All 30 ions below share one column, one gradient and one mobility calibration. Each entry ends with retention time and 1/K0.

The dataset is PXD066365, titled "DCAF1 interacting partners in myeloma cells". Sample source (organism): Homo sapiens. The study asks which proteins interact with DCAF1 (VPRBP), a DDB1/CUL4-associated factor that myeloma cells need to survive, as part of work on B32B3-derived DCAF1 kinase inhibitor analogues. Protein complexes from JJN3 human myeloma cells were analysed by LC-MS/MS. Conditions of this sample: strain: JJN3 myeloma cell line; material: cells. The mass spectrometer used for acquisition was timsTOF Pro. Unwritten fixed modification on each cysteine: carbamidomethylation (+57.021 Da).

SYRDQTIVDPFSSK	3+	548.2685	66.1	0.796
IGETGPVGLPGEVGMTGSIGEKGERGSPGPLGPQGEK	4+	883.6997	115.6	1.011
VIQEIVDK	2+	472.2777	45.0	0.788
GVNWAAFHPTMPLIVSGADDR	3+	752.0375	98.7	0.918
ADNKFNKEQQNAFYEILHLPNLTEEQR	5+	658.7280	97.1	0.885
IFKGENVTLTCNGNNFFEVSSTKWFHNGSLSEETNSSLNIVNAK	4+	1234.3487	109.6	1.063
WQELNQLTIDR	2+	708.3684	78.4	0.975
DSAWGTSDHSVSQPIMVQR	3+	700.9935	67.2	0.865
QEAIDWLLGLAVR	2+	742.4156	111.9	0.996
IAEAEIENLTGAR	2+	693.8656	71.5	0.978
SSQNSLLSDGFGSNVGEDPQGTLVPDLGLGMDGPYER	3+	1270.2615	108.6	1.136
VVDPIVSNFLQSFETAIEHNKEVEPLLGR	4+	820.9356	115.5	0.999
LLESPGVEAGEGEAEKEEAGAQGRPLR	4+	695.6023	64.5	0.958
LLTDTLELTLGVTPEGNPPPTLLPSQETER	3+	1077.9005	108.7	1.128
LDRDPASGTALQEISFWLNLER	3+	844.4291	112.1	0.951
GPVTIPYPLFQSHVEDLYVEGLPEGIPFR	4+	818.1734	111.5	1.031
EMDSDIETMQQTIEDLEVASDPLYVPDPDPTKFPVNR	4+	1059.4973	114.8	1.087
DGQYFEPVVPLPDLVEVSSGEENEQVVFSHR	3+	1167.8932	109.0	1.114
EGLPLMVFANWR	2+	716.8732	109.0	0.979
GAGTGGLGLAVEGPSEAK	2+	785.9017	64.1	1.011
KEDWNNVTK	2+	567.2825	48.4	0.848
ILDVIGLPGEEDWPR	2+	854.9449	102.3	1.063
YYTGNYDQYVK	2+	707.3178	60.4	0.978
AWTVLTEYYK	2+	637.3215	86.8	0.946
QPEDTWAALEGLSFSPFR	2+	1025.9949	110.6	1.158
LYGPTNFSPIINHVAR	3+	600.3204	82.9	0.870
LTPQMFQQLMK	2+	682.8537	90.3	0.959
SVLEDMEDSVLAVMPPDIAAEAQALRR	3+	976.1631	117.0	1.009
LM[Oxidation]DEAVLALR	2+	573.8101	70.2	0.885
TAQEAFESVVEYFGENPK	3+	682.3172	104.0	0.933